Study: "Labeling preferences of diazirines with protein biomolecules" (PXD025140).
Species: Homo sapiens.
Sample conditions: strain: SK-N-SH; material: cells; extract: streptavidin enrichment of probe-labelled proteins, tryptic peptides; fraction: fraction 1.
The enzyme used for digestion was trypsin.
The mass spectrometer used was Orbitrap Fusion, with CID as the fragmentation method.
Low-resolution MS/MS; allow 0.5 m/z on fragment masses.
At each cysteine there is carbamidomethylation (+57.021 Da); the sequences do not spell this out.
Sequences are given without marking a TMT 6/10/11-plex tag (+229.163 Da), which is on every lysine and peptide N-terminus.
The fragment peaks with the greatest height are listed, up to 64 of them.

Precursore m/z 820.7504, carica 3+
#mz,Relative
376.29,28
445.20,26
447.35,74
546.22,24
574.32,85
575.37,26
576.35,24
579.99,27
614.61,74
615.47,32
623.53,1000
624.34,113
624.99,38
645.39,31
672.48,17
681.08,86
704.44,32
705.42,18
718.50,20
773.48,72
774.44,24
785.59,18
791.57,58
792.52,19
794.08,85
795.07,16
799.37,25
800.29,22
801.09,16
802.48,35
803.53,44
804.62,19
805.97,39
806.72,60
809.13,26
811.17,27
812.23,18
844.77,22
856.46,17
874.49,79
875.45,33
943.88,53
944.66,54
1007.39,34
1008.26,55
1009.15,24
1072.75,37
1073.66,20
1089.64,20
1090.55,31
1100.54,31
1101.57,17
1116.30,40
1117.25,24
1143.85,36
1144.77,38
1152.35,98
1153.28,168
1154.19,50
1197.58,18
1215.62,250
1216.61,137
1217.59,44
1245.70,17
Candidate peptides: {"SGAEAQTPEDSPNRSGAEAK": "confident"}
Chemical formula: C95[13C]8H168N28[15N]2O39
Calculated mass: 2459.2294 Da
Error: -0.0 ppm
Intensity explained: 56%
Bonds covered: 10 of 19
Protein match: Trans-Golgi network integral membrane protein 2 (TGOLN2, O43493)
Position in protein: 140-159
Observed mass: 2459.229 Da
Stretches of unproven order: G2-E4, Q6-T7, P8-E9, S11-R14, G16-E18
Peaks accounted for: 376.29 y1; 447.35 y2; 704.44 y5; 791.57 y6; 1245.70 y10; 623.53 y10++; 681.08 y11++; 794.08 y13++; 1072.75 y19++; 574.32 b4; 645.39 b5; 874.49 b7; 1100.54 b9; 1215.62 b10; 575.37 b4 isotope; 705.42 y5 isotope; 792.52 y6 isotope; 875.45 b7 isotope; 1101.57 b9 isotope; 1216.61 b10 isotope